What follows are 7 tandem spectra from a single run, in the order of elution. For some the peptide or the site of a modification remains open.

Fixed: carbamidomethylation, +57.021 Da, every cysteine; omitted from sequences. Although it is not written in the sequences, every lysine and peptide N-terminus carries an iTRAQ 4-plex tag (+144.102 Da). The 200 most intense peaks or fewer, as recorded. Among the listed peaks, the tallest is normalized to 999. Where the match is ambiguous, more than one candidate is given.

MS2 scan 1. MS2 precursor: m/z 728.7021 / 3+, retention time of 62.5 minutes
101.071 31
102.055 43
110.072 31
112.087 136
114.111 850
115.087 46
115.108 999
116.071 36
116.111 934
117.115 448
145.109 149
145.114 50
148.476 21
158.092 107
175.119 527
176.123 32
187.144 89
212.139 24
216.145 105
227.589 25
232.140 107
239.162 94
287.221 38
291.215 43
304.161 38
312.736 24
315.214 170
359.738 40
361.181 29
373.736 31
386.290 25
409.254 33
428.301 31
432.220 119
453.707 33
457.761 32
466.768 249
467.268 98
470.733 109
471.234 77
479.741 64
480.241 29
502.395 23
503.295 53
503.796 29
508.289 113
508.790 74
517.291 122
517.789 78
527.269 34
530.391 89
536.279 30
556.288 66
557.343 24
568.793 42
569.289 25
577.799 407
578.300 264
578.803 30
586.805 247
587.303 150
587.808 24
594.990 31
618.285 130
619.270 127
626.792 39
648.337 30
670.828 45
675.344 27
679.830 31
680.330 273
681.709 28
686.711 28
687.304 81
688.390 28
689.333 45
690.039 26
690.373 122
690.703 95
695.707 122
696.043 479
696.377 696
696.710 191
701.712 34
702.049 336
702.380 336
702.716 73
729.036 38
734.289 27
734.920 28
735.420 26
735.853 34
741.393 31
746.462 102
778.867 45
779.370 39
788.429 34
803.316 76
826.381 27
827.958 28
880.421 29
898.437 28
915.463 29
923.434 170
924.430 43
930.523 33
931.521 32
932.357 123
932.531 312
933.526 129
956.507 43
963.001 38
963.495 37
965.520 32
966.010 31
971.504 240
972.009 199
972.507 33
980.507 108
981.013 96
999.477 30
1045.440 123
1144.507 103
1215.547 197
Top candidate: LKSEADTLPRS(+79.97)GEQER (confidence 90%); else LKSEADT(+79.97)LPRSGEQER (confidence 10%)
Mods: phosphorylation on S11 | Chemical formula: C82[13C]6H151N26[15N]2O34P | Monoisotopic mass: 2183.0827 Da | Order taken from the database: L1-K2, S3-E4, L8-S11, G12-E13
Annotation, taking the likeliest candidate: 101.071 -> Q immonium, 102.055 -> E immonium, 112.087 -> R-NH3 immonium, 114.111 -> reporter, 115.108 -> reporter, 116.111 -> reporter, 117.115 -> reporter, 145.109 -> cleaved tag, 158.092 -> y1-NH3, 175.119 -> y1, 176.123 -> y1 M+1, 304.161 -> y2, 373.736 -> b4^2, 409.254 -> b5^2, 432.220 -> y3, 457.761 -> b6-H2O^2, 466.768 -> b6^2, 467.268 -> b6^2 M+1, 470.733 -> y8-H3PO4^2, 471.234 -> y8-H3PO4^2 M+1, 502.395 -> a2, 508.289 -> b7-H2O^2, 508.790 -> b7-H2O^2 M+1, 517.291 -> b7^2, 517.789 -> b7^2 M+1, 527.269 -> y9-H3PO4^2, 530.391 -> b2, 577.799 -> y10-H3PO4^2, 578.300 -> y10-H3PO4^2 M+1, 578.803 -> y10-H3PO4^2 M+2, 618.285 -> y5, 626.792 -> y10^2, 670.828 -> y12-H3PO4^2, 687.304 -> y6-H3PO4, 696.043 -> precursor-H3PO4^3, 696.377 -> precursor-H3PO4^3 M+1, 696.710 -> precursor-H3PO4^3 M+2, 734.920 -> b11-H3PO4^2, 735.420 -> b11-H3PO4^2 M+1, 746.462 -> b4, 778.867 -> y14-H3PO4^2, 779.370 -> y14-H3PO4^2 M+1, 827.958 -> b13-H3PO4^2, 932.531 -> b6, 956.507 -> b15-H3PO4^2

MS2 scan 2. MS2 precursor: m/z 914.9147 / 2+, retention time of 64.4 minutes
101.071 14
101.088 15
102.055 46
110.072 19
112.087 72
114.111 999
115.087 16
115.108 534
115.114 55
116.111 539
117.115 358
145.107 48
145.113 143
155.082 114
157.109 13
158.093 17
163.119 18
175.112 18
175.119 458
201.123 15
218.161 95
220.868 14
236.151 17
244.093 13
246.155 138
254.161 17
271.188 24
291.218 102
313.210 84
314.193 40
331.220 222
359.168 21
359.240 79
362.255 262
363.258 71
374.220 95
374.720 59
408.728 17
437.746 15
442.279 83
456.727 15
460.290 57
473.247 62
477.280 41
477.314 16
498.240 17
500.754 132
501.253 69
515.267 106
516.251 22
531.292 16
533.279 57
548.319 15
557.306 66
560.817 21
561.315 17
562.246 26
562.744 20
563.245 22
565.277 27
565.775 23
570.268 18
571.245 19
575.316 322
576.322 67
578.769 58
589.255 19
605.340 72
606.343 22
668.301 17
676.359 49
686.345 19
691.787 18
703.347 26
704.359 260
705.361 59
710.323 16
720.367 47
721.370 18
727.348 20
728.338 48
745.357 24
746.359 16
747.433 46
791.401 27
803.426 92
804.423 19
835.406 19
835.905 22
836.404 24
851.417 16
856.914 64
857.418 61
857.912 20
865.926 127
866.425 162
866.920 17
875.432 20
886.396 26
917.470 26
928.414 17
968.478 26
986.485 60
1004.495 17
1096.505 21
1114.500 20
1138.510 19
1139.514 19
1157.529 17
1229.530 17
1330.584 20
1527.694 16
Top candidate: TLTDEVNS(+79.97)PDSDRR (confidence 99%)
Mods: phosphorylation on S8 | Chemical formula: C67[13C]3H118N22[15N]O32P | Monoisotopic mass: 1827.8122 Da | Order taken from the database: P9-D10, S11-D12
Annotation: 102.055 -> E immonium, 112.087 -> R-NH3 immonium, 114.111 -> reporter, 115.108 -> reporter, 115.114 -> reporter, 116.111 -> reporter, 117.115 -> reporter, 157.109 -> y1-H2O, 158.093 -> y1-NH3, 175.119 -> y1, 218.161 -> a1, 246.155 -> b1, 313.210 -> y2-H2O, 314.193 -> y2-NH3, 331.220 -> y2, 359.168 -> internal-SDR, 359.240 -> b2, 442.279 -> b3-H2O, 460.290 -> b3, 515.267 -> y4-H2O, 516.251 -> y4-NH3, 533.279 -> y4, 557.306 -> b4-H2O, 571.245 -> internal-PDSDR, 575.316 -> b4, 576.322 -> b4 M+1, 578.769 -> y10-H3PO4^2, 676.359 -> a5, 686.345 -> b5-H2O, 704.359 -> b5, 705.361 -> b5 M+1, 727.348 -> y6-H2O, 728.338 -> y6-NH3, 745.357 -> y6, 746.359 -> y6 M+1, 803.426 -> b6, 804.423 -> b6 M+1, 865.926 -> precursor-H3PO4^2, 866.425 -> precursor-H3PO4^2 M+1, 866.920 -> precursor-H3PO4^2 M+2, 917.470 -> b7, 986.485 -> b8-H3PO4

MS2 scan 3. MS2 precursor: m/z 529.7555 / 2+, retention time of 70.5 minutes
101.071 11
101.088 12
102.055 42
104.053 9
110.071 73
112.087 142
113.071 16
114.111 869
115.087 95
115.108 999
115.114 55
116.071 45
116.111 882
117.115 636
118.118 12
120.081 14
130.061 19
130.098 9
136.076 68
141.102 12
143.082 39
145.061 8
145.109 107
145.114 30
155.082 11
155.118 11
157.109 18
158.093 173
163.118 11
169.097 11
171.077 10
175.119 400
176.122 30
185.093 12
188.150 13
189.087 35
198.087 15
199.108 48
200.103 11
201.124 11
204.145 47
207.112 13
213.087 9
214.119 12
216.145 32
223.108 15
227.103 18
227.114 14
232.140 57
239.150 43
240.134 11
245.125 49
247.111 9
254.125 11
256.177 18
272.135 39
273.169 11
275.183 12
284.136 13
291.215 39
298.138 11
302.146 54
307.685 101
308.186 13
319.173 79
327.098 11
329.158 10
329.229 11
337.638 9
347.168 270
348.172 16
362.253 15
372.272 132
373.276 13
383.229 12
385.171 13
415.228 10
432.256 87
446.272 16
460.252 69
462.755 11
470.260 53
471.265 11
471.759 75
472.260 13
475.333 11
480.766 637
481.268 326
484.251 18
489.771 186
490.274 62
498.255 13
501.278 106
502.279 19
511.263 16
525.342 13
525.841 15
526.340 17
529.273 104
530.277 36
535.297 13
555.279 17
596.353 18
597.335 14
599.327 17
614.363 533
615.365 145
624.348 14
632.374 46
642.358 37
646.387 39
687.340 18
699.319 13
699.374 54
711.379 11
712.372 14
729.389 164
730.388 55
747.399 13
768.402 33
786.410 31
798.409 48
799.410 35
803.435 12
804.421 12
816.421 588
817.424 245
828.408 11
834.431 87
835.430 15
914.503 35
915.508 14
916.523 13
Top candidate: SDLS(+79.97)LGSR (confidence 99%)
Mods: phosphorylation on S4 | Chemical formula: C37[13C]3H72N12[15N]O18P | Monoisotopic mass: 1057.4927 Da | Order taken from the database: G6-S7
Annotation: 112.087 -> R-NH3 immonium, 114.111 -> reporter, 115.108 -> reporter, 115.114 -> reporter, 116.111 -> reporter, 117.115 -> reporter, 118.118 -> reporter M+1, 145.061 -> internal-GS, 145.109 -> cleaved tag, 157.109 -> y1-H2O, 158.093 -> y1-NH3, 175.119 -> y1, 176.122 -> y1 M+1, 204.145 -> a1, 232.140 -> b1, 245.125 -> y2-NH3, 302.146 -> y3-NH3, 307.685 -> y6-H3PO4^2, 308.186 -> y6-H3PO4^2 M+1, 319.173 -> y3, 329.158 -> b2-H2O, 347.168 -> b2, 348.172 -> b2 M+1, 415.228 -> y4-NH3, 432.256 -> y4, 460.252 -> b3, 480.766 -> precursor-H3PO4^2, 481.268 -> precursor-H3PO4^2 M+1, 501.278 -> y5-H3PO4, 502.279 -> y5-H3PO4 M+1, 614.363 -> y6-H3PO4, 615.365 -> y6-H3PO4 M+1, 642.358 -> b5-H3PO4, 699.374 -> b6-H3PO4, 729.389 -> y7-H3PO4, 730.388 -> y7-H3PO4 M+1, 786.410 -> b7-H3PO4

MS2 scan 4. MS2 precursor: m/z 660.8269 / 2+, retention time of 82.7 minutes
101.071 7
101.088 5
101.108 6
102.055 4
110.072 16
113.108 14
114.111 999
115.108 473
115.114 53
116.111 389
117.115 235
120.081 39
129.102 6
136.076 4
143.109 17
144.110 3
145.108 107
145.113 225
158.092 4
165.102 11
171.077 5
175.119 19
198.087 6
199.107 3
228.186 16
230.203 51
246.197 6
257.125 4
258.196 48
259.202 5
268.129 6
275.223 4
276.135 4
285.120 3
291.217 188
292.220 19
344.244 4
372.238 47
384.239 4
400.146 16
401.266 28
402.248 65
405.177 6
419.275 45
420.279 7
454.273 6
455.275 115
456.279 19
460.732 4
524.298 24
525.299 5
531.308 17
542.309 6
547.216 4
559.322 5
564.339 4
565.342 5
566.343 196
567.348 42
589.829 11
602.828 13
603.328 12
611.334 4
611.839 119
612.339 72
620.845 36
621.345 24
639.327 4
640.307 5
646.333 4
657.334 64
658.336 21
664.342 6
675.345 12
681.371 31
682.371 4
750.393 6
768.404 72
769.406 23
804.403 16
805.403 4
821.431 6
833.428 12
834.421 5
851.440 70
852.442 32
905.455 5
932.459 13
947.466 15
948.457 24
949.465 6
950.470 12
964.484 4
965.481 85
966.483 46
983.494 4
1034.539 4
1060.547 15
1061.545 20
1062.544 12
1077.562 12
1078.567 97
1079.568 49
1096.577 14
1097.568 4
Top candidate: LNT(+79.97)SDFQK (confidence 99%)
Mods: phosphorylation on T3 | Chemical formula: C49[13C]6H90N13[15N]2O20P | Monoisotopic mass: 1319.6366 Da | Order taken from the database: none
Annotation: 101.071 -> Q immonium, 114.111 -> reporter, 115.108 -> reporter, 115.114 -> reporter, 116.111 -> reporter, 117.115 -> reporter, 120.081 -> F immonium, 145.108 -> cleaved tag, 230.203 -> a1, 258.196 -> b1, 259.202 -> b1 M+1, 276.135 -> internal-FQ, 291.217 -> y1, 292.220 -> y1 M+1, 344.244 -> a2, 372.238 -> b2, 401.266 -> y2-H2O, 402.248 -> y2-NH3, 419.275 -> y2, 420.279 -> y2 M+1, 455.275 -> b3-H3PO4, 456.279 -> b3-H3PO4 M+1, 542.309 -> b4-H3PO4, 566.343 -> y3, 567.348 -> y3 M+1, 611.839 -> precursor-H3PO4^2, 612.339 -> precursor-H3PO4^2 M+1, 657.334 -> b5-H3PO4, 658.336 -> b5-H3PO4 M+1, 664.342 -> y4-NH3, 681.371 -> y4, 682.371 -> y4 M+1, 750.393 -> y5-H2O, 768.404 -> y5, 769.406 -> y5 M+1, 804.403 -> b6-H3PO4, 805.403 -> b6-H3PO4 M+1, 851.440 -> y6-H3PO4, 852.442 -> y6-H3PO4 M+1, 932.459 -> b7-H3PO4, 965.481 -> y7-H3PO4, 966.483 -> y7-H3PO4 M+1

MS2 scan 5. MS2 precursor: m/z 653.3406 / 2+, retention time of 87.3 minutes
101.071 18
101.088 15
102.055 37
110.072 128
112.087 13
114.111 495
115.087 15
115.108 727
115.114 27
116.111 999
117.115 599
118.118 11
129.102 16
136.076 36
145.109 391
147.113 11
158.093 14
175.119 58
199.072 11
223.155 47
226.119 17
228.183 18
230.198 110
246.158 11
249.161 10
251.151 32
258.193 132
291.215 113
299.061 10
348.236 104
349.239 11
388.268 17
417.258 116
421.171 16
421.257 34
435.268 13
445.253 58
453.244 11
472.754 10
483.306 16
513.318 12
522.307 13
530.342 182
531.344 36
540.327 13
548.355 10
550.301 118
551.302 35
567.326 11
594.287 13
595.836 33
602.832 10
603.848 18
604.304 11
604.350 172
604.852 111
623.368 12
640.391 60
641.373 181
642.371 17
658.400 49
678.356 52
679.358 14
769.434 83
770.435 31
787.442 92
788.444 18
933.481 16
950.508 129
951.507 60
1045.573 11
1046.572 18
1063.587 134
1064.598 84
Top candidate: LYEQLS(+79.97)GK (confidence 99%)
Mods: phosphorylation on S6 | Chemical formula: C50[13C]6H93N12[15N]2O19P | Monoisotopic mass: 1304.6621 Da | Order taken from the database: L5-S6
Annotation: 101.071 -> Q immonium, 102.055 -> E immonium, 114.111 -> reporter, 115.108 -> reporter, 115.114 -> reporter, 116.111 -> reporter, 117.115 -> reporter, 118.118 -> reporter M+1, 136.076 -> Y immonium, 145.109 -> cleaved tag, 230.198 -> a1, 258.193 -> b1, 291.215 -> y1, 348.236 -> y2, 349.239 -> y2 M+1, 417.258 -> y3-H3PO4, 421.171 -> internal-YEQ, 421.257 -> b2, 522.307 -> a3, 530.342 -> y4-H3PO4, 531.344 -> y4-H3PO4 M+1, 550.301 -> b3, 551.302 -> b3 M+1, 604.350 -> precursor-H3PO4^2, 604.852 -> precursor-H3PO4^2 M+1, 658.400 -> y5-H3PO4, 678.356 -> b4, 679.358 -> b4 M+1, 787.442 -> y6-H3PO4, 788.444 -> y6-H3PO4 M+1, 950.508 -> y7-H3PO4, 951.507 -> y7-H3PO4 M+1

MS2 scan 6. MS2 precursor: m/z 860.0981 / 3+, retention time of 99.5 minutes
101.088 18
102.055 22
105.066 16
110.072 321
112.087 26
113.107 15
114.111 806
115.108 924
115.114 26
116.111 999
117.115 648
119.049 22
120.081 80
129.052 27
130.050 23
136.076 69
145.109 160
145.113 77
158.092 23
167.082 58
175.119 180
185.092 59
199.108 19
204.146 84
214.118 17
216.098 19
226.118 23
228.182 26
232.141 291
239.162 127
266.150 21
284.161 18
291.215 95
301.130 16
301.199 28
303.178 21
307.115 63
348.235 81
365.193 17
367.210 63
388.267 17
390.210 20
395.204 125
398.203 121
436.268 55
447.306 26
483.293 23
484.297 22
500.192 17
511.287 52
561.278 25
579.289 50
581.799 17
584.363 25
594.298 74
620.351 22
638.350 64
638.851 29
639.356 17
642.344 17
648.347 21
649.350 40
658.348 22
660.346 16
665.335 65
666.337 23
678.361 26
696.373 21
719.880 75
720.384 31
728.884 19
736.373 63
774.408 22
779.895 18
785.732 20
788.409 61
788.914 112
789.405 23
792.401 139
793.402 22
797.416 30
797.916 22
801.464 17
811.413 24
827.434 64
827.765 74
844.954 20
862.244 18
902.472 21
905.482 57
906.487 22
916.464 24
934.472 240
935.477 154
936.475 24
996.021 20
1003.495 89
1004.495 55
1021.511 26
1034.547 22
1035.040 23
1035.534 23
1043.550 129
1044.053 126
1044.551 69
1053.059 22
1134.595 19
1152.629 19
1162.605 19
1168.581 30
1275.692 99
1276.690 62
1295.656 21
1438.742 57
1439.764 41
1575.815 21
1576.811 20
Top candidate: SYPSVNIHYKS(+79.97)PTAAGFSQR (confidence 98%)
Mods: phosphorylation on S11 | Chemical formula: C107[13C]6H173N30[15N]2O35P | Monoisotopic mass: 2577.2621 Da | Order taken from the database: P3-S4, H8-S11, P12-T13
Annotation: 110.072 -> H immonium, 112.087 -> R-NH3 immonium, 114.111 -> reporter, 115.108 -> reporter, 115.114 -> reporter, 116.111 -> reporter, 117.115 -> reporter, 120.081 -> F immonium, 136.076 -> Y immonium, 145.109 -> cleaved tag, 158.092 -> y1-NH3, 167.082 -> internal-PS-H2O, 175.119 -> y1, 185.092 -> internal-PS, 199.108 -> internal-PT, 204.146 -> a1, 214.118 -> internal-VN, 216.098 -> internal-SQ, 232.141 -> b1, 266.150 -> internal-PSV-H2O, 284.161 -> internal-PSV, 301.130 -> internal-HY, 303.178 -> y2, 365.193 -> internal-NIH, 367.210 -> a2, 390.210 -> y3, 395.204 -> b2, 398.203 -> internal-PSVN, 436.268 -> internal-YK, 511.287 -> internal-PSVNI, 561.278 -> b4-H2O, 579.289 -> b4, 594.298 -> y5, 638.350 -> y11-H3PO4^2, 638.851 -> y11-H3PO4^2 M+1, 639.356 -> y11-H3PO4^2 M+2, 648.347 -> internal-PSVNIH, 660.346 -> b5-H2O, 665.335 -> y6, 666.337 -> y6 M+1, 678.361 -> b5, 719.880 -> y12-H3PO4^2, 720.384 -> y12-H3PO4^2 M+1, 736.373 -> y7, 788.409 -> y13-H3PO4^2, 788.914 -> y13-H3PO4^2 M+1, 792.401 -> b6, 793.402 -> b6 M+1, 827.434 -> precursor-H3PO4^3, 827.765 -> precursor-H3PO4^3 M+1, 844.954 -> y14-H3PO4^2, 905.482 -> b7, 906.487 -> b7 M+1, 916.464 -> y9-H2O, 934.472 -> y9, 935.477 -> y9 M+1, 936.475 -> y9 M+2, 1003.495 -> y10-H3PO4, 1004.495 -> y10-H3PO4 M+1, 1021.511 -> b16^2, 1043.550 -> y18-H3PO4^2, 1044.053 -> y18-H3PO4^2 M+1, 1044.551 -> y18-H3PO4^2 M+2, 1275.692 -> y11-H3PO4, 1276.690 -> y11-H3PO4 M+1, 1438.742 -> y12-H3PO4, 1575.815 -> y13-H3PO4, 1576.811 -> y13-H3PO4 M+1

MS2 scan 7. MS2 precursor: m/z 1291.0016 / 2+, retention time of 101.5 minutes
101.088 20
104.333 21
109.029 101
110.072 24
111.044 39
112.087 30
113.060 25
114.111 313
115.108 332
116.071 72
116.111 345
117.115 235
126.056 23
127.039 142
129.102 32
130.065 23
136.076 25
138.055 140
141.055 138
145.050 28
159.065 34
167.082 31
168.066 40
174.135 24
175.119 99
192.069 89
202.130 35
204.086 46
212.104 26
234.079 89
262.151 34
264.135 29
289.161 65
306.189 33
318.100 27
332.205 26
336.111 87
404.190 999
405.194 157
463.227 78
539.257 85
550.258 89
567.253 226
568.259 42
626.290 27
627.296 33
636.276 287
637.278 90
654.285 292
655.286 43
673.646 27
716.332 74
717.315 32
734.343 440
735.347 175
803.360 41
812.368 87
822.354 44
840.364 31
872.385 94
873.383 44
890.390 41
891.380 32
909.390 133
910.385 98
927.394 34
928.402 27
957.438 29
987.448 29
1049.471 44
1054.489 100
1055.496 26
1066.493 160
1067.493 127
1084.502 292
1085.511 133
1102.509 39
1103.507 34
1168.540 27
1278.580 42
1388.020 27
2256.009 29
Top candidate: GSDYSWSYQT(+79.97)PPSS(+79.97)PSSSNSR (confidence 75%); else GSDYSWSY(+79.97)QTPPSS(+79.97)PSSSNSR (confidence 20%)
Annotation, taking the likeliest candidate: 112.087 -> R-NH3 immonium, 114.111 -> reporter, 115.108 -> reporter, 116.111 -> reporter, 117.115 -> reporter, 136.076 -> Y immonium, 174.135 -> a1, 175.119 -> y1, 202.130 -> b1, 262.151 -> y2, 289.161 -> b2, 404.190 -> b3, 405.194 -> b3 M+1, 463.227 -> y4, 539.257 -> a4, 550.258 -> y5, 567.253 -> b4, 568.259 -> b4 M+1, 626.290 -> a5, 636.276 -> b5-H2O, 637.278 -> b5-H2O M+1, 654.285 -> b5, 655.286 -> b5 M+1, 716.332 -> y7-H2O, 717.315 -> y7-NH3, 734.343 -> y7, 735.347 -> y7 M+1, 803.360 -> y8-H3PO4, 812.368 -> a6, 822.354 -> b6-H2O, 840.364 -> b6, 890.390 -> y9-H3PO4, 909.390 -> b7-H2O, 910.385 -> b7-H2O M+1, 927.394 -> b7, 928.402 -> b7 M+1, 987.448 -> y10-H3PO4, 1084.502 -> y11-H3PO4, 1085.511 -> y11-H3PO4 M+1

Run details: In terms of species, the sample is from Mus musculus. Sample details: material: primary astrocytes; extract: singly phosphorylated peptides; fraction: 2. Enzymatic digestion was performed using trypsin. Instrument: Q Exactive.